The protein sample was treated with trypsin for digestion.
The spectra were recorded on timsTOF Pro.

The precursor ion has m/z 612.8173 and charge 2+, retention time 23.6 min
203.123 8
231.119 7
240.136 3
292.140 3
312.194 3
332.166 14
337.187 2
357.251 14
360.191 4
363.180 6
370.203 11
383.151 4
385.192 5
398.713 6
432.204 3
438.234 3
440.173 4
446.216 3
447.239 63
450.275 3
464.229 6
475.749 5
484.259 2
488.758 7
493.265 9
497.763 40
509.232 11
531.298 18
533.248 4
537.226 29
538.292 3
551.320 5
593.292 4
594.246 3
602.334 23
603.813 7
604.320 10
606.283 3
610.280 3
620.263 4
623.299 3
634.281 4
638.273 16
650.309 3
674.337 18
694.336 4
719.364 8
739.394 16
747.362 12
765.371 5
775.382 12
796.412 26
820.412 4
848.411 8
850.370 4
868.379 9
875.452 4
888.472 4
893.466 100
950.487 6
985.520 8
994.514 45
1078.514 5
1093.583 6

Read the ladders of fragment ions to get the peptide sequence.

The precursor m/z of 612.8173 at charge 2+ translates to a neutral mass of 1223.620 Da.

In the y series, reading runs from the C-terminus and begins at water plus a proton (19.018):
y? 357.251: +338.233 = an unresolved gap
y? 531.298: +174.047 = C(+71.04)
y? 602.334: +71.036 = A
y? 739.394: +137.060 = H
y? 796.412: +57.018 = G
y? 893.466: +97.054 = P
y? 994.514: +101.048 = T
y? 1093.583: +99.069 = V
MH+ - last y ion: 131.04 = M

b ladder (N-terminus first), start = proton (1.007):
b2 231.119: +230.112 = a gap that may be M + V (this step gives no order)
b3 332.166: +101.047 = T
b? 623.299: +291.133 = a gap that may be Q + Y (this step gives no order)
b? 694.336: +71.037 = A
b? 868.379: +174.043 = C(+71.04)
b? 1078.514: +210.135 = a gap that may be L/I + P (this step gives no order)
Difference between MH+ less water and the last b ion: 128.10 = K

Reading, N- to C-terminus: MVTPGHAC(pam)[gap 210.135]K (unresolved stretches are given as masses).

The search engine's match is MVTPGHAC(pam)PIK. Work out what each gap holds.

PI accounts for the 210.135 gap (calc. 210.137).
Calculated mass 1223.615 Da; observed 1223.620 Da.

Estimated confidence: 0.99
Peak identities:
a2: 203.123
b2: 231.119
int. PGH: 292.140
b3: 332.166
y3: 357.251
int. PGHA: 363.180
y6^2+: 370.203
int. HAC(pam): 383.151
int. C(pam)PI: 385.192
y7^2+: 398.713
int. GHAC(pam): 440.173
y8^2+: 447.239
y9-H2O^2+: 488.758
y9^2+: 497.763
y4: 531.298
int. PGHAC(pam): 537.226
y10-H2O^2+: 538.292
y5: 602.334
precursor-H2O^2+: 603.813
precursor-H2O^2+ M+1: 604.320
b6: 623.299
int. PGHAC(pam)P: 634.281
b7: 694.336
y6: 739.394
y7: 796.412
b8-H2O: 850.370
b8: 868.379
y8: 893.466
y9: 994.514
b10: 1078.514
y10: 1093.583